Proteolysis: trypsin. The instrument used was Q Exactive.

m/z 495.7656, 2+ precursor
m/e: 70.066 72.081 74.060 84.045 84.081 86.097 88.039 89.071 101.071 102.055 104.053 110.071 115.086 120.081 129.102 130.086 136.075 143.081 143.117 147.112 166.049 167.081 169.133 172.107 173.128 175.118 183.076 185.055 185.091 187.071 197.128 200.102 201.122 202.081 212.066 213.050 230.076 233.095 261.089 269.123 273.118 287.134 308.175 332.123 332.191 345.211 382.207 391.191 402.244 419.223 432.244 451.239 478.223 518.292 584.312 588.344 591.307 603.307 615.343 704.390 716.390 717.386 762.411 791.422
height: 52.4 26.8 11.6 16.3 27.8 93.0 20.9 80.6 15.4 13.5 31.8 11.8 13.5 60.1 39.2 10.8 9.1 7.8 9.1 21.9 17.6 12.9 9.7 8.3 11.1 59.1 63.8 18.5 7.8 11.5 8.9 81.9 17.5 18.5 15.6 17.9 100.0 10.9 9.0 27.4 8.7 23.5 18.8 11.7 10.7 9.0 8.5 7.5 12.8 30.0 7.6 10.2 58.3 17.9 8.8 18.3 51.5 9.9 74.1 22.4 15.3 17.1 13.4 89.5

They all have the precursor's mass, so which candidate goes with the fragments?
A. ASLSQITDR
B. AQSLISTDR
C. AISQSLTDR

B: AQSLISTDR.

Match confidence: 0.99
Peak labels: immonium T at 74.060; immonium Q-NH3 at 84.045; immonium L/I at 86.097; immonium D at 88.039; immonium Q at 101.071; a2 at 172.107; y1 at 175.118; b2-NH3 at 183.076; b2 at 200.102; b3-H2O at 269.123; y2-NH3 at 273.118; b3 at 287.134; b4-H2O at 382.207; y3 at 391.191; y8-H2O^2+ at 451.239; y4 at 478.223; y5 at 591.307; y6 at 704.390; y7 at 791.422
Likely also present: DNFPVSGQK/2 at m/z 496.24, with y1 at 147.112; b2 at 230.076; y3 at 332.191; y4 at 419.223; y5 at 518.292; y6 at 615.343; y7 at 762.411